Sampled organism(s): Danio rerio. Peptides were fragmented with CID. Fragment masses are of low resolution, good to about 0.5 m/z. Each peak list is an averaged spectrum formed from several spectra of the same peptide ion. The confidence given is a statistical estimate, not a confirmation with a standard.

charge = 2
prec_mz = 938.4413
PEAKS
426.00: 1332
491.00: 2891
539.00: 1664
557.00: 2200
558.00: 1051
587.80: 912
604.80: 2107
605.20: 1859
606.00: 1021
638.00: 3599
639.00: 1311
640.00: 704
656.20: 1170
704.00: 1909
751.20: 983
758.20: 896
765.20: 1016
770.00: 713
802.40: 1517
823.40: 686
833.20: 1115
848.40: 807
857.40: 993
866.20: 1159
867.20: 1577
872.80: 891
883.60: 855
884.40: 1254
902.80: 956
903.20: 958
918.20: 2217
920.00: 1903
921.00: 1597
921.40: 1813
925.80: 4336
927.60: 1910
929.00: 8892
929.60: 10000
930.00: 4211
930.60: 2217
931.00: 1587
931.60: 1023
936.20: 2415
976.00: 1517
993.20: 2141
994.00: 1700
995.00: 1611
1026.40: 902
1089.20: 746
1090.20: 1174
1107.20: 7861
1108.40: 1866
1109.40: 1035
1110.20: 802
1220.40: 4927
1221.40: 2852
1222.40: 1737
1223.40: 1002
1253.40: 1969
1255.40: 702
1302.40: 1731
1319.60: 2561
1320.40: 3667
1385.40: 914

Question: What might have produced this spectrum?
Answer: EGQEIVLNC[+57.0215]EVNSEGAK - 0.99

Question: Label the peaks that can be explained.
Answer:
491.00	y5
605.20	y6
704.00	y7
833.20	y8
993.20	y9
1107.20	y10
1220.40	y11
1319.60	y12
557.00	b5
656.20	b6
1385.40	b12
1089.20	y10-H2O
1090.20	y10-NH3
1302.40	y12-NH3
426.00	b4-H2O
539.00	b5-H2O
638.00	b6-H2O
751.20	b7-H2O
866.20	b8-NH3
1253.40	b11-H2O
929.60	precursor-H2O²⁺
558.00	b5 M+1
1221.40	y11 M+1

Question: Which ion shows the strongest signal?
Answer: m/z 929.60 represents precursor-H2O²⁺, namely the whole peptide after loss of water.

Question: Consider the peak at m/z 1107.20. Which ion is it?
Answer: m/z 1107.20 is assigned as y10, that is, the last 10 residues (NCEVNSEGAK), charge 1+.

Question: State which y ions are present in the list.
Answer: y5, y6, y7, y8, y9, y10, y11 and y12.